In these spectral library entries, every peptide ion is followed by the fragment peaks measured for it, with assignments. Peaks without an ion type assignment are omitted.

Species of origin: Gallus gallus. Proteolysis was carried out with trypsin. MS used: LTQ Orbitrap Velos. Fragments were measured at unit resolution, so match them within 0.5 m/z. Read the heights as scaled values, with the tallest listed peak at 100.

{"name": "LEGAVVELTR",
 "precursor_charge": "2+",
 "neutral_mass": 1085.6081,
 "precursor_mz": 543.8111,
 "peak_list": [[215.0, 19, "a2"], [243.2, 28, "b2"], [276.1, 9, "y2"], [300.2, 15, "b3"], [343.2, 12, "a4"], [371.1, 14, "b4"], [389.2, 13, "y3"], [452.2, 8, "b5-H2O"], [470.3, 24, "b5"], [471.3, 9, "b5 isotope"], [518.3, 40, "y4"], [519.3, 7, "y4 isotope"], [569.3, 11, "b6"], [617.3, 94, "y5"], [618.3, 22, "y5 isotope"], [716.4, 58, "y6"], [717.4, 17, "y6 isotope"], [787.5, 6, "y7"], [811.4, 5, "b8"], [844.5, 100, "y8"], [845.5, 31, "y8 isotope"]]}
Reliability: 0.99

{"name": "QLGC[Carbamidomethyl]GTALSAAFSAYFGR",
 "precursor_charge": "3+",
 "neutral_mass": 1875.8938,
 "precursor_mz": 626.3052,
 "peak_list": [[232.2, 10, "y2"], [379.2, 29, "y3"], [401.4, 12, "b8^2"], [424.3, 11, "y7^2"], [471.3, 69, "b10-H2O^2"], [480.3, 19, "b10^2"], [515.8, 70, "b11^2"], [542.3, 100, "y4"], [543.4, 12, "y4 isotope"], [589.3, 46, "b12^2"], [595.2, 11, "y11^2 or y5-H2O"], [599.3, 15, "b6-H2O"], [659.4, 84, "b14-H2O^2"], [668.4, 16, "b14^2"], [700.4, 68, "y6"], [701.3, 23, "y6 isotope"], [750.1, 45, "b15^2"], [801.4, 15, "b8"], [829.5, 15, "y7-H2O"], [847.5, 45, "y7"], [848.6, 14, "y7 isotope"], [852.0, 10, "b17^2"], [1030.5, 33, "b11"]]}
Reliability: 0.99

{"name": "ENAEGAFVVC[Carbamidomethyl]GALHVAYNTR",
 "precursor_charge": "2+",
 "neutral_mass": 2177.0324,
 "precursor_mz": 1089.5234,
 "peak_list": [[553.3, 12, "y4"], [624.4, 46, "y5"], [625.4, 12, "y5 isotope"], [723.5, 30, "y6"], [730.5, 14, "y13^2"], [800.6, 24, "b8-H2O"], [804.0, 13, "y14^2"], [860.5, 55, "y7"], [861.5, 28, "y7 isotope"], [868.4, 30, "y16^2"], [932.8, 10, "y17^2"], [968.4, 17, "y18^2"], [973.7, 39, "y8"], [974.7, 11, "y8 isotope"], [1101.7, 48, "y10"], [1102.7, 19, "y10 isotope"], [1261.8, 78, "y11"], [1262.7, 51, "y11 isotope"], [1360.9, 100, "y12"], [1361.9, 56, "y12 isotope"], [1438.0, 10, "b14-H2O"], [1455.9, 22, "b14"], [1456.9, 12, "b14 isotope"], [1459.9, 38, "y13"], [1460.9, 22, "y13 isotope"], [1554.9, 16, "b15"], [1555.9, 15, "b15 isotope"], [1606.9, 17, "y14"], [1608.1, 12, "y14 isotope"]]}
Reliability: 0.99